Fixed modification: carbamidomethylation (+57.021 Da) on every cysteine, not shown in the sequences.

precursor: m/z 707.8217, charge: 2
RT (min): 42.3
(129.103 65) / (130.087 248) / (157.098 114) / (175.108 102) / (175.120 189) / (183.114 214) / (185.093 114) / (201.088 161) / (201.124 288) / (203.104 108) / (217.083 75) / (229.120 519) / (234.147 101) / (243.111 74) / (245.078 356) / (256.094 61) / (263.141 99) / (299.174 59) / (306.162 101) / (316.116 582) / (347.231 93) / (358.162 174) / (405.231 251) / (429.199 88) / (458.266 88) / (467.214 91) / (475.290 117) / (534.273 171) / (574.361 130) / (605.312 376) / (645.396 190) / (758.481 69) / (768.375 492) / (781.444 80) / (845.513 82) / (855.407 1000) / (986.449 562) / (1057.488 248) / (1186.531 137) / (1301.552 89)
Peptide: IDEAMSYAEVMR [near certain, 99%]
Modifications: none
Formula: C59H95N15O21S2
Calculated mass: 1413.6268 Da
Precursor mass error: +1.4 ppm
Backbone bonds with an ion: 11 of 11
Protein match: ATPase GET3 (GET3, O43681)
Protein's organism: Homo sapiens
Precursor neutral mass: 1413.629 Da
Order not shown by the fragments: none
Fragment assignments: y7 = 855.407, DEA internal = 316.116, y8 = 986.449, b2 = 229.120, y6 = 768.375, y5 = 605.312, DE internal = 245.078, a2 = 201.124, y3 = 405.231, y9 = 1057.488, y1 = 175.120, b3 = 358.162, y4 = 534.273, EA internal = 201.088, y10 = 1186.531, y2 = 306.162, y11 = 1301.552, b4 = 429.199, DE-CO internal = 217.083

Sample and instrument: Species of origin: Homo sapiens. Fragmentation mode: HCD.